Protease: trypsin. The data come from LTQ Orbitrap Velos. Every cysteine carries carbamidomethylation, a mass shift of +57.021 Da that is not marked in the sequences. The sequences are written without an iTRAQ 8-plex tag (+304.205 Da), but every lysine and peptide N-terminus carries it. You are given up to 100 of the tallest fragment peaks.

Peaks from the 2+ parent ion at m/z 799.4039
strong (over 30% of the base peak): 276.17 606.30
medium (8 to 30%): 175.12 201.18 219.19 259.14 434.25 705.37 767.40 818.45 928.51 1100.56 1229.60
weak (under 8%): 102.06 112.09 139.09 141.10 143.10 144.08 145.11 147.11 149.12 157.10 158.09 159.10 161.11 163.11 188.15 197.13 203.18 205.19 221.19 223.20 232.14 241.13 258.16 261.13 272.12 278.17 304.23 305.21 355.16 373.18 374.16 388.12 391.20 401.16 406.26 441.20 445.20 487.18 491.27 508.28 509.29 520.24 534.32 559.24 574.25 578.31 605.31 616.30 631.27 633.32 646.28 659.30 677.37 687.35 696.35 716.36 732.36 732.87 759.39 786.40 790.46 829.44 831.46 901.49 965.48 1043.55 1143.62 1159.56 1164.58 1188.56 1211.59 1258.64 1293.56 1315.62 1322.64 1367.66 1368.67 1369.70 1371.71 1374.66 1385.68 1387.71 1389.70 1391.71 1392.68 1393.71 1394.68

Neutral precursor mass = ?
M = (m/z − 1.00728) × 2 = 1596.793 Da.

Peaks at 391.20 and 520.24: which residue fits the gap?
Gap: 129.04 | Match: glutamate (E) | Residue mass: 129.04

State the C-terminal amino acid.
Arginine (R)

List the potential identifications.
EGDVIM(ox)LEN(deam)TR
Match confidence: confident, 99%

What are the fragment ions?
ion	m/z
y1	175.12
y2	276.17
y3	391.20
y4	520.24
y5	633.32
y10	1164.58
b1	434.25
b2	491.27
b3	606.30
b4	705.37
b5	818.45
b6	965.48
b9	1322.64
y1-NH3	158.09
y2-H2O	258.16
y2-NH3	259.14
y3-H2O	373.18
y3-NH3	374.16
y5-NH3	616.30
y6-CH4SO	716.36
y7-CH4SO	829.44
y8-CH4SO	928.51
y10-CH4SO	1100.56
b4-H2O	687.35
b6-CH4SO	901.49
b8-CH4SO	1143.62
b9-CH4SO	1258.64
a1	406.26
a3	578.31
a4	677.37
a5	790.46
precursor-CH4SO 2+	767.40
internal IM(ox)	261.13
internal GDV	272.12
imm. E	102.06
imm. R-NH3	112.09
cleaved tag	305.21